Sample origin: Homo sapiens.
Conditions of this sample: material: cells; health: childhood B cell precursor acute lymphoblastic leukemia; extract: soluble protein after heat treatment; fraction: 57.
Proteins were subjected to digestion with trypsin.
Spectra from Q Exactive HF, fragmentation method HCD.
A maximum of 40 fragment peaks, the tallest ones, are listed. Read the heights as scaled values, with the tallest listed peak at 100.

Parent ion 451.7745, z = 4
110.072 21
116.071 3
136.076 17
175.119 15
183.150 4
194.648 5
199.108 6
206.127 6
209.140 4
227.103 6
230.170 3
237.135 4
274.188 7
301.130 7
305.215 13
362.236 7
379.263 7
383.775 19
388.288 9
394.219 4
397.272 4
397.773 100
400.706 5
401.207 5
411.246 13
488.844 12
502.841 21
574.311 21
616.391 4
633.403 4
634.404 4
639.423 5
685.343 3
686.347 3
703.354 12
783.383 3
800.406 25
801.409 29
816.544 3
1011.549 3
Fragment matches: immonium H = 110.072, immonium Y = 136.076, y1 = 175.119, int(PE-CO) = 199.108, y3++ = 206.127, int(HV-CO) = 209.140, int(PE) = 227.103, int(HV) = 237.135, y2 = 274.188, int(YH) = 301.130, tag ion = 305.215, b1 = 362.236, y3-NH3 = 394.219, b2++ = 397.773, y6++ = 400.706, y3 = 411.246, b4++ = 502.841, y4 = 574.311, y5-H2O = 685.343, y5 = 703.354, y6-NH3 = 783.383, y6 = 800.406
Putative peptide: [+304.2071]-GK[+304.2071]PLPEYHVR
Conf.: near certain
PTMs: a TMTpro tag on the N-terminus and a TMTpro tag on K2 | Precursor error: +2.0 ppm | Share of listed intensity explained: 72% | Bonds covered: 8 of 9 | Protein: DNA-dependent protein kinase catalytic subunit (PRKDC, P78527) | Precursor neutral mass: 1803.069 Da | Order not shown by the fragments: P3-L4